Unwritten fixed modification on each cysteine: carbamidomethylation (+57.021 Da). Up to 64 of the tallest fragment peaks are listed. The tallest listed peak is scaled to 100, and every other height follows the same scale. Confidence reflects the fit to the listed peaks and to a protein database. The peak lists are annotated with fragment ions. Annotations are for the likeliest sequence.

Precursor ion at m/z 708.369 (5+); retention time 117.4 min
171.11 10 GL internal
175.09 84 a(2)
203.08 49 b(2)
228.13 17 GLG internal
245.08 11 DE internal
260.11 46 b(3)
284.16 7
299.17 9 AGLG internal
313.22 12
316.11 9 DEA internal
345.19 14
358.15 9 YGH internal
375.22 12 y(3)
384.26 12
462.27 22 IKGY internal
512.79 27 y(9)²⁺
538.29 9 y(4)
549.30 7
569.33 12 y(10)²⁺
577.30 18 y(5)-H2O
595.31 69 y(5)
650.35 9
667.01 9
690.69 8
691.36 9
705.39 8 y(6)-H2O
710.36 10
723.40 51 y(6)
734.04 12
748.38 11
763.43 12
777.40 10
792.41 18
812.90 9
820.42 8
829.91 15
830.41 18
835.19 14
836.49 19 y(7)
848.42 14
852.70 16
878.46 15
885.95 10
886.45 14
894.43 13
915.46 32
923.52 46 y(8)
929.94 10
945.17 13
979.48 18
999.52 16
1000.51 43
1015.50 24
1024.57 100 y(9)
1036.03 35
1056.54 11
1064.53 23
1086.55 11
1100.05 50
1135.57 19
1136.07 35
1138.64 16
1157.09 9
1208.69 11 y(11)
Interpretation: MAGLGLYGHYVRPHVGTYLDEAITSIKGYLDK [fairly confident, 90%]
Matched intensity: 49% | Cleavages seen: 11 of 31 | Protein: Apolipoprotein A-II (LOC106605687, A0A1S3RYP1) | Location: 148-179 | Neutral mass: 3536.809 Da | Order not shown by the fragments: M1-A2, L4-E21, L30-K32

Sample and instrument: Taxon: Salmo salar. Conditions of this sample: material: blood plasma. enzyme=trypsin. Note that the instrument was Q Exactive.